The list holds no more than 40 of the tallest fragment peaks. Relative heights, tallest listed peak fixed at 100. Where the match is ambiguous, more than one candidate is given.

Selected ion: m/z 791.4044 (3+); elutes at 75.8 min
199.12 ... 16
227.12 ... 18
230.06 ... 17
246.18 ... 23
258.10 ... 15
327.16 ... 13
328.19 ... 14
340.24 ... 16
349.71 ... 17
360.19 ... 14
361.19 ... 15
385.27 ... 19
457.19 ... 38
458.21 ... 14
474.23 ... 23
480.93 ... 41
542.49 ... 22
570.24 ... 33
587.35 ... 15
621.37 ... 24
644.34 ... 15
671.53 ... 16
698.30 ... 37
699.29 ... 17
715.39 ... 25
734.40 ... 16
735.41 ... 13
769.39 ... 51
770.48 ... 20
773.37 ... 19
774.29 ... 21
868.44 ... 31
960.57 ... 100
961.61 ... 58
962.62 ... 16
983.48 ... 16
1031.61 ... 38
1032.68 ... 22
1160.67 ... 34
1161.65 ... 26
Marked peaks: b2 (199.12), y2 (246.18), b3 (328.19), b6++ (349.71), y3 (361.19), b7++ (385.27), b4 (457.19), b4 13C (458.21), y4 (474.23), y8++ (480.93), b5 (570.24), y5 (621.37), b12++ (671.53), b6 (698.30), b6 13C (699.29), y6 (734.40), b7 (769.39), b7 13C (770.48), b8 (868.44), y8 (960.57), y8 13C (961.61), b9 (983.48), y9 (1031.61), y9 13C (1032.68), y10 (1160.67), y10 13C (1161.65)
Top hit: PTEEIQAVDTQEAPEIFLDVK, secure, 99%
PTMs: none | Molecular formula: C105H166N24O38 | Backbone bonds with an ion: 16 of 20 | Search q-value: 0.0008 | Precursor neutral mass: 2371.191 Da | Residues whose order the peaks leave open: P1-T2, T10-Q11, P14-E15, V20-K21

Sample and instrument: Sample source (organism): Homo sapiens. Experimental condition: material: skeletal muscle biopsy; clinical group: healthy (no neuromuscular disorder); extract: whole tissue protein lysate, tryptic digest. Protease used: trypsin. Acquisition details: instrument Orbitrap Fusion Lumos, fragmentation HCD. Fragment m/z values are accurate only to about 0.5.